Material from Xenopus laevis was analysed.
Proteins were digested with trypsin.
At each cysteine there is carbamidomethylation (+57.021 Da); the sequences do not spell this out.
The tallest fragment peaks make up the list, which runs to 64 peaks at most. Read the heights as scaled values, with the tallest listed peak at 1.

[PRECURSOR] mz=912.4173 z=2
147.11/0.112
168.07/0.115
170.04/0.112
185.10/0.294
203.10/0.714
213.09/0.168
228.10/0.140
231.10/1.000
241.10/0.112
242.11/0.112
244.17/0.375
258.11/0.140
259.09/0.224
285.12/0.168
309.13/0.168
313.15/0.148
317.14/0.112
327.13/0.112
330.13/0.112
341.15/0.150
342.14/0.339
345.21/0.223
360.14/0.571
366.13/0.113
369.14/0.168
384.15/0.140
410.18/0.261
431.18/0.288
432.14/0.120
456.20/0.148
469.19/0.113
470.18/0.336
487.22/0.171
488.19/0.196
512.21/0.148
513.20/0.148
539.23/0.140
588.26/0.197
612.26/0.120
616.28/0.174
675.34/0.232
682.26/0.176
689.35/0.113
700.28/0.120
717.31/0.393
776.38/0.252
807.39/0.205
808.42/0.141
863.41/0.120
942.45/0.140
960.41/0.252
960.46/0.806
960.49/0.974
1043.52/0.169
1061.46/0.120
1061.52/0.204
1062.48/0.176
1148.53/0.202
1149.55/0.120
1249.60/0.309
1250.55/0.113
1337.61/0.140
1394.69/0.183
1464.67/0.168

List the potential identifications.
TEEAGSTSTPSTSNETPK
Certainty: 0.99

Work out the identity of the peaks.
147.11 is y1, 185.10 is int(PS), 203.10 is a2, 213.09 is b2-H2O, 231.10 is b2, 244.17 is y2, 258.11 is int(EAG), 259.09 is int(EE), 330.13 is int(EEA), 342.14 is b3-H2O, 345.21 is y3, 360.14 is b3, 431.18 is b4, 470.18 is b5-H2O, 487.22 is int(PSTSN), 488.19 is b5, 616.28 is y12-H2O++, 675.34 is y6, 776.38 is y7, 863.41 is y8, 942.45 is y9-H2O, 960.46 is y9, 1043.52 is y10-H2O, 1061.52 is y10, 1148.53 is y11, 1149.55 is y11 isotope, 1249.60 is y12, 1464.67 is y15

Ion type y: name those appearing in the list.
y1, y2, y3, y6, y7, y8, y9, y10, y11, y12 and y15.